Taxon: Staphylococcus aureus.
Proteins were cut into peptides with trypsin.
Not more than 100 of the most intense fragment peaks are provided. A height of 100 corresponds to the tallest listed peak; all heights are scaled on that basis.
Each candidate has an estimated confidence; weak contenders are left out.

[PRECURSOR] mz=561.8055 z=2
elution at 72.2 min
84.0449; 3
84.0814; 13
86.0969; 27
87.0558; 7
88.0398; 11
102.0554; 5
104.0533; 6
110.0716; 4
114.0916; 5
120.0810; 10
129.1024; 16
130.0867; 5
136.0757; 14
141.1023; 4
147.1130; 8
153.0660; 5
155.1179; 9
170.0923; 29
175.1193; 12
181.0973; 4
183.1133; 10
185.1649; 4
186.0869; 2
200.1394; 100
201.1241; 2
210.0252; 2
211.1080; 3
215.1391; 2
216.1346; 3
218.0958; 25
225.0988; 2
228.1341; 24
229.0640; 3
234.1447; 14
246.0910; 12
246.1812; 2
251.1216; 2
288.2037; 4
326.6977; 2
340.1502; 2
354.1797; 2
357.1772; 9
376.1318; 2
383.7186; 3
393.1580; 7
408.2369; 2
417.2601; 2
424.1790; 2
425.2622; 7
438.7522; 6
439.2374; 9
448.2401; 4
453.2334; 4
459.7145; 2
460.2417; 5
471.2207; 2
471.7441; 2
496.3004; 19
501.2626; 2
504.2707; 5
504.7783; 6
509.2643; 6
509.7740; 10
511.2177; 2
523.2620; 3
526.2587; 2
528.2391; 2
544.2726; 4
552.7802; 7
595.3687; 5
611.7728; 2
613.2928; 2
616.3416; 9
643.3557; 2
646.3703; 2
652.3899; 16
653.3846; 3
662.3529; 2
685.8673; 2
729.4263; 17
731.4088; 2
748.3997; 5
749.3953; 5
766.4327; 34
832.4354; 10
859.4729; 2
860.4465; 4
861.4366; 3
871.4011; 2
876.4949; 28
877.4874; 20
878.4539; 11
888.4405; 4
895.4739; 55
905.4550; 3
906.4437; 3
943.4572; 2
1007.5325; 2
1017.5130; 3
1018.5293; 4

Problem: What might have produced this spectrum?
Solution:
#1 NIENGVAHIR, confident

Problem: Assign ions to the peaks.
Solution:
84.04: imm. E-H2O
86.10: imm. L/I
87.06: a1
102.06: imm. E
110.07: imm. H
175.12: y1
200.14: a2
211.11: b2-NH3
228.13: b2
288.20: y2
326.70: y6++
340.15: b3-NH3
357.18: b3
383.72: y7++
408.24: y3-NH3
425.26: y3
439.24: y8-H2O++
448.24: y8++
471.22: b4
496.30: y4
504.78: y9++
511.22: b5-NH3
528.24: b5
595.37: y5
652.39: y6
766.43: y7
878.45: y8-NH3
895.47: y8
Probably co-isolated: NMFIRPESK (2+, m/z 561.29): y1 147.11, y2 234.14, b2 246.09, b3 393.16, y4 460.24, y5 616.34, y6 729.43, y7 876.49, b7 888.44, y8 1007.53